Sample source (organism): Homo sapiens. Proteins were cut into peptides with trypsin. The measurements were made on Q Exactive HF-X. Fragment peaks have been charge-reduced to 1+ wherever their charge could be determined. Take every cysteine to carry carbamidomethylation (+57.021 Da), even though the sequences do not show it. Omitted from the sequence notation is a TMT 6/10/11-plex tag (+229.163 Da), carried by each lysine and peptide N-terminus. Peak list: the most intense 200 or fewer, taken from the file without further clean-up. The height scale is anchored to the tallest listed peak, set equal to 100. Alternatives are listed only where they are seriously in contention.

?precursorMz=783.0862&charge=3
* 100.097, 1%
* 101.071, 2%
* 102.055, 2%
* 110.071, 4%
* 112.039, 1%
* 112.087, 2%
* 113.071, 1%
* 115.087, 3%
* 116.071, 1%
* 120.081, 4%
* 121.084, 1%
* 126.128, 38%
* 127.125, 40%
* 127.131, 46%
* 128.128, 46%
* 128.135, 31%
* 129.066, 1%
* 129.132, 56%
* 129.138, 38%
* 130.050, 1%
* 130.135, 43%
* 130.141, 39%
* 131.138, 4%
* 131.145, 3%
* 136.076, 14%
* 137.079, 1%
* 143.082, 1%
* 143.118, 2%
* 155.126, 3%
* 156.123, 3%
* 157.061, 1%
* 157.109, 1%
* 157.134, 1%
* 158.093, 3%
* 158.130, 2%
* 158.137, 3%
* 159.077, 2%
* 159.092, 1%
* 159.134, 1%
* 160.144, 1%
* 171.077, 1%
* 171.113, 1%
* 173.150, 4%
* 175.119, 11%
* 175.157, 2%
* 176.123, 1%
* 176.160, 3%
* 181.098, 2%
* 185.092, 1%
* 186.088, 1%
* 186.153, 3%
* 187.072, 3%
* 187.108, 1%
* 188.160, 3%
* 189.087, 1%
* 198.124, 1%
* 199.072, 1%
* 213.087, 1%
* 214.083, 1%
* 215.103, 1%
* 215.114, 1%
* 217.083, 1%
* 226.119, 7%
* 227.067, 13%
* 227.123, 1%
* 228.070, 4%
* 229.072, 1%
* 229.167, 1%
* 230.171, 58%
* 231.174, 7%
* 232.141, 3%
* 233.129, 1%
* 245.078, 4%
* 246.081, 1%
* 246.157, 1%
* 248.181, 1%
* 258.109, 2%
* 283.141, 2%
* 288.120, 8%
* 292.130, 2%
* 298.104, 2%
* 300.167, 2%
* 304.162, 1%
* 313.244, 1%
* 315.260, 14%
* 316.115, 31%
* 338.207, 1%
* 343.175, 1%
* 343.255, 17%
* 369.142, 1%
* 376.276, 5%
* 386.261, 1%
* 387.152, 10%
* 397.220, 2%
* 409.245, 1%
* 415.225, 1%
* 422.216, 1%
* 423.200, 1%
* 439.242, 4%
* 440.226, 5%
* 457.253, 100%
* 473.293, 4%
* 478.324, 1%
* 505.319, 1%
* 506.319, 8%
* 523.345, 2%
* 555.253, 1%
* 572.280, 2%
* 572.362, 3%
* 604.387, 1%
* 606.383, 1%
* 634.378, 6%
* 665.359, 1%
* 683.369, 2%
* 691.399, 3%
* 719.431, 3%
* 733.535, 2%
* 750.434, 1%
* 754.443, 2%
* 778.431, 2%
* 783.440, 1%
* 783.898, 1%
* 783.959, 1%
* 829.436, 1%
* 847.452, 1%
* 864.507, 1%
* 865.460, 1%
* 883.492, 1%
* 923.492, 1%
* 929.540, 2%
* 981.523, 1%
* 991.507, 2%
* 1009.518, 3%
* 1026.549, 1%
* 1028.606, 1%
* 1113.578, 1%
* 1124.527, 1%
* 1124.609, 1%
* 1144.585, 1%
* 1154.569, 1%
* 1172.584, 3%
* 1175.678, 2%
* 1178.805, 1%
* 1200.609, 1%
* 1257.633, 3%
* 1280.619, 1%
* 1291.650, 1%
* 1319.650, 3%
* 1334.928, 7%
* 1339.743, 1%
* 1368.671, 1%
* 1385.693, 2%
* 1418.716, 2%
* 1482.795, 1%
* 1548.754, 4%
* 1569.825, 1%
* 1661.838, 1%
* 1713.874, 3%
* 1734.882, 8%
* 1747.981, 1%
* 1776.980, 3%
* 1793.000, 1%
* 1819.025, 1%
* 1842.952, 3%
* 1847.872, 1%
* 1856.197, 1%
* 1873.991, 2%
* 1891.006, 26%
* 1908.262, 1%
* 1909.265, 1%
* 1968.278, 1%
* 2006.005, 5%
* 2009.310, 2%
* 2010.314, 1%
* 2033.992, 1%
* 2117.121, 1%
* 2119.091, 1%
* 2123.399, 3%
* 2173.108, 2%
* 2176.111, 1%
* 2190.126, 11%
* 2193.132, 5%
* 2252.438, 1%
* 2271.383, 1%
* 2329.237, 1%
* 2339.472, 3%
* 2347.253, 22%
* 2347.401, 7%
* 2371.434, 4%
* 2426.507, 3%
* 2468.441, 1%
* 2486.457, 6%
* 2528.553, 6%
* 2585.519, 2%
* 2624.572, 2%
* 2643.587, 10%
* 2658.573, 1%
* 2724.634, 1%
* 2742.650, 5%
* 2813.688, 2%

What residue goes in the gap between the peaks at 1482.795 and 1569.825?
Taking the difference yields 87.030, in agreement with serine (S), residue mass 87.032.

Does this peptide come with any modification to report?
No modification to report.

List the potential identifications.
IYQGSSGSYFVKDPQGR
Chance of being right: 0.99
Other possibilities: -

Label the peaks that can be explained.
101.071 immonium Q; 112.087 immonium R-NH3; 120.081 immonium F; 121.084 immonium F+i; 126.128 reporter ion; 127.125 reporter ion; 127.131 reporter ion; 128.128 reporter ion; 128.135 reporter ion; 129.132 reporter ion; 129.138 reporter ion; 130.135 reporter ion; 130.141 reporter ion; 131.138 reporter ion; 131.145 reporter ion; 136.076 immonium Y; 137.079 immonium Y+i; 157.109 y1-H2O; 158.093 y1-NH3; 175.119 y1; 176.123 y1+i; 185.092 int DP-CO; 186.088 int QG; 198.124 int PQ-CO; 213.087 int DP; 215.114 y2-NH3; 226.119 int PQ; 227.123 int PQ+i; 230.171 cleaved tag; 231.174 cleaved tag+i; 232.141 y2; 283.141 int PQG; 292.130 int YQ; 315.260 a1; 343.175 y3-NH3; 343.255 b1; 439.242 y4-H2O; 440.226 y4-NH3; 457.253 y4; 473.293 int KD; 478.324 a2; 506.319 b2; 555.253 y5-NH3; 572.280 y5; 572.362 int VKD; 606.383 a3; 634.378 b3; 691.399 b4; 719.431 int FVKD; 750.434 a5; 778.431 b5; 847.452 b6-H2O; 865.460 b6; 929.540 y6; 981.523 a8; 991.507 b8-H2O; 1009.518 b8; 1028.606 y7; 1144.585 a9; 1154.569 b9-H2O; 1172.584 b9; 1175.678 y8; 1291.650 a10; 1319.650 b10; 1418.716 b11; 1482.795 y11; 1569.825 y12; 1713.874 y14; 1873.991 b13-NH3; 1891.006 b13; 2347.253 precursor

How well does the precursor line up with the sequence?
-0.3 ppm, based on a calculated m/z of 783.0864.

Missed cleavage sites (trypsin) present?
Yes; the enzyme missed 1, after K12.

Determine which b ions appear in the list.
b1, b2, b3, b4, b5, b6, b8, b9, b10, b11 and b13.

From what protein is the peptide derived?
Phosphatidylinositol 4-kinase type 2-alpha (PI4K2A, Q9BTU6), residues 130 to 146.